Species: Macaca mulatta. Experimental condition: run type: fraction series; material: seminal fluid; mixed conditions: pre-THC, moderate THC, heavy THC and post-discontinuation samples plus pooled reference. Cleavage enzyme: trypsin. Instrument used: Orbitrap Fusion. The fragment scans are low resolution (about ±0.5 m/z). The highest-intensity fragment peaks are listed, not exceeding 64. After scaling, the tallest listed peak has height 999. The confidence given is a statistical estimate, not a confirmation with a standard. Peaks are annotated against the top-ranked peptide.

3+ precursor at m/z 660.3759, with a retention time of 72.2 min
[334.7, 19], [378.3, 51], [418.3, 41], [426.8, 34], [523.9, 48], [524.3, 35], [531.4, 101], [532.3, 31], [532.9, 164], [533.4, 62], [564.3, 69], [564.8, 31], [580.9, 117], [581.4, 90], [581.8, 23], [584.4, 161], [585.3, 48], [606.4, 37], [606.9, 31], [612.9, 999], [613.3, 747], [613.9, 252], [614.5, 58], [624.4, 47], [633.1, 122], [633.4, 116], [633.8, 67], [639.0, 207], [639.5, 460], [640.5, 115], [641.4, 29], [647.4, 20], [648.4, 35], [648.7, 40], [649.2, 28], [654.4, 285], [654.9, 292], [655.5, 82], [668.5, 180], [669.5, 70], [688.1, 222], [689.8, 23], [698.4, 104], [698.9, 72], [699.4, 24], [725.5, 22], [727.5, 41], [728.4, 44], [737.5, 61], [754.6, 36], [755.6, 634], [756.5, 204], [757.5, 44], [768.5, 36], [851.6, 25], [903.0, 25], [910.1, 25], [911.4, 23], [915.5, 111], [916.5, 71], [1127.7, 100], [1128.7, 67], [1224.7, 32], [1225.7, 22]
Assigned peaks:
378.3,b4++
418.3,b1+
426.8,b5++
531.4,b2+
532.3,b2+ isotope
532.9,b7++
564.3,y10++
584.4,y5+
585.3,y5+ isotope
606.4,b8++
612.9,y11++
668.5,b3+
669.5,b3+ isotope
698.4,b10++
727.5,a4+
737.5,b4-H2O+
755.6,b4+
756.5,b4+ isotope
768.5,y7+
903.0,b14++
915.5,y8+
916.5,y8+ isotope
1127.7,y10+
1128.7,y10+ isotope
1224.7,y11+
1225.7,y11+ isotope
First choice: (tmtpro)-LLHSPPDM(ox)LAPLAQR
Confidence: 0.99
Next best: none
Chemical formula: C82[13C]7H148N22[15N]2O24S | Theoretical neutral mass: 1978.0995 Da | Explained intensity: 47% | Backbone bonds with an ion: 9 of 14 | Neutral mass: 1978.106 Da | Order not fixed by the main ion series: P6-D7, L9-A10, P11-Q14